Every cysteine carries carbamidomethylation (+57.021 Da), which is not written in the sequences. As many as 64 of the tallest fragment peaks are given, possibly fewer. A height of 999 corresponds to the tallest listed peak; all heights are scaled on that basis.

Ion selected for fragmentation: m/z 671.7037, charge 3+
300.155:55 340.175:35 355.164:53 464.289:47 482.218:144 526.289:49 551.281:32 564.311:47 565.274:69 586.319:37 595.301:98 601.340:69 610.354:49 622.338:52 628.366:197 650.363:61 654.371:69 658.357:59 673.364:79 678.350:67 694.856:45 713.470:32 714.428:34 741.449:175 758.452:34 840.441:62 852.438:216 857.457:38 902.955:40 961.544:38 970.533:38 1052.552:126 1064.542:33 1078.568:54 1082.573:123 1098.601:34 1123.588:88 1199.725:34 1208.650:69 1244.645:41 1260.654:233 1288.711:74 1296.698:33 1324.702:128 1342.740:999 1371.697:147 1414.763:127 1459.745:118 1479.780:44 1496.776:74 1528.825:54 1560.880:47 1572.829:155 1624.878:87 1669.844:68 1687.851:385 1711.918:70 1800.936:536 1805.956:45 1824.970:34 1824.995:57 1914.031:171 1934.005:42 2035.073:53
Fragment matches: 482.218 y3 +FCR | 595.301 y4 +I | 852.438 y7 +GSL | 1052.552 y9 +SL | 1123.588 y10 +A | 1260.654 y11 +H | 694.856 y12^2 +Q | 1459.745 y13 +A | 1572.829 y14 +L | 1687.851 y15 +D | 1800.936 y16 +L | 1914.031 y17 +L | 961.544 b9 | 1669.844 y15-H2O | 300.155 DLA internal
Rank 1: VLLDLAQHASLGSLIFCR, firm, 99%
Chemical formula: C90H149N25O25S
Error: +0.8 ppm
Intensity explained: 38%
Bonds covered: 12 of 17
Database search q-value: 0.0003
Taxon: Mus musculus
Observed mass: 2012.089 Da

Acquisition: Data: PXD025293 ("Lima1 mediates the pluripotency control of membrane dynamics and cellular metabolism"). Taxonomy: Mus musculus. Sample conditions: treatment: proximity-dependent biotinylation of Lima1 interactors; extract: anti-biotin antibody enrichment of biotinylated peptides. Protease used: trypsin. The mass spectrometer used for acquisition was timsTOF Pro. Processing: isotope clusters collapsed and converted to charge 1; other peaks left as measured.